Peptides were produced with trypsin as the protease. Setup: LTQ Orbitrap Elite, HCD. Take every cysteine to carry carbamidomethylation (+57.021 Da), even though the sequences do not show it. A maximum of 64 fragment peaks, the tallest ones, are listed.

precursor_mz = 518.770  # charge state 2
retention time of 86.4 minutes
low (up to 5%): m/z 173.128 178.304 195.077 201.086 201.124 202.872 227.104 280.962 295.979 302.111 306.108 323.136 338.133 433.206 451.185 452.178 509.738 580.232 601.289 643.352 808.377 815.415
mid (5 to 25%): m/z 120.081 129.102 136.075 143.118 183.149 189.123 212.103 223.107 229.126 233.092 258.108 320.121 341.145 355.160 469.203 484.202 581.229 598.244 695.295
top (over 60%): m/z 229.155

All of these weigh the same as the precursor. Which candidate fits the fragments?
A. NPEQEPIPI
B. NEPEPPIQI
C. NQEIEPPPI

Answer: A

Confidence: 0.99
Marked peaks: 195.08 (b2-17), 212.10 (b2), 227.10 (internal-PE), 229.16 (y2), 258.11 (internal-EQ), 323.14 (b3-18), 341.15 (b3), 355.16 (internal-PEQ), 451.19 (b4-18), 452.18 (b4-17), 469.20 (b4), 484.20 (internal-PEQE), 580.23 (b5-18), 598.24 (b5), 695.30 (b6), 808.38 (b7)